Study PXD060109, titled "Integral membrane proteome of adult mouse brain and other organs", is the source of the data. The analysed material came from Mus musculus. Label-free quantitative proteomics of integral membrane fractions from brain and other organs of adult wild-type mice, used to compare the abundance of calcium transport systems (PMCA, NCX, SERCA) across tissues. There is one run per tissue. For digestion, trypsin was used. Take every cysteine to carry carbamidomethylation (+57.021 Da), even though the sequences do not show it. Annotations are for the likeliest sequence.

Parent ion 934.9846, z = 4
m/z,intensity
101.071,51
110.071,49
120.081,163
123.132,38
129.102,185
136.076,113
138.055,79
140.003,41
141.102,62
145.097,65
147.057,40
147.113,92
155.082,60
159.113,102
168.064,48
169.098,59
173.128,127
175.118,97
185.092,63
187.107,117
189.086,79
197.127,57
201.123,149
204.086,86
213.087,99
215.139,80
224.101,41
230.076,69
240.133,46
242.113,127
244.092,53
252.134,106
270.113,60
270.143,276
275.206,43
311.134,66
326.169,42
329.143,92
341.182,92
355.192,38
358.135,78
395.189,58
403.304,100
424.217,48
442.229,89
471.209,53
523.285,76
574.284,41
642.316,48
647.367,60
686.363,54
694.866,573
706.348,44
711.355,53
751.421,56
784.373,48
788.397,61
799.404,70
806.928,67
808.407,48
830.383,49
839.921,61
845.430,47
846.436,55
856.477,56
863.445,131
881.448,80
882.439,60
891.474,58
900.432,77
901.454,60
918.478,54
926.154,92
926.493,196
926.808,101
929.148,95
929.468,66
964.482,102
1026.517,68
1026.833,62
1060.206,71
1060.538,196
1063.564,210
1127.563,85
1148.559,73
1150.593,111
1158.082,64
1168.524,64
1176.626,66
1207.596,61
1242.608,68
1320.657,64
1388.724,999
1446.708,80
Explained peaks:
mz,ion
1388.724,y12
694.866,y12++
270.143,b3-H2O
1063.564,y9
926.493,y25+++ iso1
1060.538,y29+++ iso1
129.102,y1-H2O
201.123,int. SL
863.445,y7
173.128,int. SL-CO
242.113,int. PSG
187.107,b2
1150.593,y32+++
964.482,y26+++
159.113,a2
403.304,y3
213.087,int. DP
329.143,int. VND
341.182,b4-H2O
147.113,y1
926.154,y25+++
442.229,int. DLVN
1127.563,b12-H2O
881.448,b18-H2O++
215.139,int. LT
189.086,int. ST
358.135,int. NDQ
523.285,y9-H2O++
1060.206,y29+++
230.076,int. ND
1026.517,y28+++
806.928,y14-NH3++
1176.626,y10
185.092,int. PS
647.367,y5
169.098,b2-H2O
197.127,int. LT-H2O
751.421,y13++
846.436,y7-NH3
686.363,y12-NH3++
244.092,int. DQ
101.071,imm Q
110.071,imm H
845.430,y7-H2O
275.206,y2
326.169,int. LPD
224.101,int. PSG-H2O
355.192,y9+++
Best candidate: VSTASLTSVDPSGHVIDLVNDQLPDISISEEDKKK
Chance of being right: 0.90
Modifications: none
Formula: C160H266N42O60
Error: +1.0 ppm
Source protein: Inositol 1,4,5-triphosphate receptor associated 1 (Irag1, Q9WUX5)
Location: 112-146
Observed mass: 3735.909 Da
Order taken from the database: V1-S2, A4-L6, S8-V9, P11-Q22, P24-D25, S27-I28, S29-E30, E31-D32